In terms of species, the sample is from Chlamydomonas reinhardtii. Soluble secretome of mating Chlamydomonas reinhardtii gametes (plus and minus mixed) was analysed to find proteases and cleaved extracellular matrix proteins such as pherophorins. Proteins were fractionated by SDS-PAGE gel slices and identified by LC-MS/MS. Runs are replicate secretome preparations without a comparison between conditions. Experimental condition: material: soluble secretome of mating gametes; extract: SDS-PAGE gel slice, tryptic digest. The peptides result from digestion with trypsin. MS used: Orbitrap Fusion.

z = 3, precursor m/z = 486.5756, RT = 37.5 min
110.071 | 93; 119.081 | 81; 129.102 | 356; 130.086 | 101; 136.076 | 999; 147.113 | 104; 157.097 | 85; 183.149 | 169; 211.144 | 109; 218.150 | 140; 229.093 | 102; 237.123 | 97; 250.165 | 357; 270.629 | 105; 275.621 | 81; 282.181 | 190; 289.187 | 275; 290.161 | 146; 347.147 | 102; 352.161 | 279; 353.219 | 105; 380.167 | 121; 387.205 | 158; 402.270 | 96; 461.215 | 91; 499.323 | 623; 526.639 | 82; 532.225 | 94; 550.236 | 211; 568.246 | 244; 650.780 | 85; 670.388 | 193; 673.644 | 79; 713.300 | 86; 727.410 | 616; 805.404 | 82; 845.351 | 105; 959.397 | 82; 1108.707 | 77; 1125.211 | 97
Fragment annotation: 136.076 (imm Y); 499.323 (y5); 727.410 (y8); 250.165 (y5++); 129.102 (y1-H2O); 289.187 (y3); 568.246 (b6); 550.236 (b6-H2O); 670.388 (y7); 282.181 (internal PLA); 183.149 (internal PL-CO); 218.150 (y2); 380.167 (b4); 211.144 (internal PL); 353.219 (internal PLAA); 845.351 (b9); 147.113 (y1); 229.093 (internal GGN); 130.086 (y1-NH3); 402.270 (y4); 110.071 (imm H); 713.300 (b7-H2O); 959.397 (b10); 275.621 (b6-H2O++)
ID: GQHGSTYGGNPLAAK
Reliability: near certain
Competing matches: none close
PTMs: none
Molecular formula: C62H96N20O21
Monoisotopic mass: 1456.7059 Da
Error: -0.6 ppm
Intensity explained: 76%
Bonds covered: 10 of 14
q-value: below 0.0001
Organism: Chlamydomonas reinhardtii
Residues the ladder does not order: G1-G4, S5-T6